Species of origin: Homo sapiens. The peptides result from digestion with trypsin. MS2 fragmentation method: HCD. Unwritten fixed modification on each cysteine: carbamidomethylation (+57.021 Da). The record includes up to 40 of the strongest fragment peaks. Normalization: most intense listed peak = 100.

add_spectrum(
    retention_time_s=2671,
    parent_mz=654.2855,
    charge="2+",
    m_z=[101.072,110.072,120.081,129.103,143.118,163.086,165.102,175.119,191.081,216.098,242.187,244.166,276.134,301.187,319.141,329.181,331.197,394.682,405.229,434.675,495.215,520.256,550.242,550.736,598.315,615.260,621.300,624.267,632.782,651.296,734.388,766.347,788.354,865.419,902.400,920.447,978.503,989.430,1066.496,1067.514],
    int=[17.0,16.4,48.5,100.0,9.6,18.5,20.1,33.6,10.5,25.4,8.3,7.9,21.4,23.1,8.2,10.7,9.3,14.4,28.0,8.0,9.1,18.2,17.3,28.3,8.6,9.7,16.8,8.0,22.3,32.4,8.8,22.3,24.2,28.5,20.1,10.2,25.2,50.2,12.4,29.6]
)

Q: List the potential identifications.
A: [Carbamyl]-FQSNHMDMVR, high

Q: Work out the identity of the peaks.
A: 101.07 (immonium Q) | 110.07 (immonium H) | 120.08 (immonium F) | 163.09 (a1) | 175.12 (y1) | 191.08 (b1) | 216.10 (QS internal) | 319.14 (b2) | 394.68 (y6 2+) | 405.23 (y3) | 495.22 (y8 2+) | 520.26 (y4) | 550.24 (y9-H2O 2+) | 550.74 (y9-NH3 2+) | 651.30 (y5) | 788.35 (y6) | 902.40 (y7) | 989.43 (y8)
Likely interfering peptide: LKFDFQAQSPK (2+), giving 242.19 (b2) | 244.17 (y2) | 331.20 (y3) | 920.45 (y8) | 978.50 (b8) | 1067.51 (y9)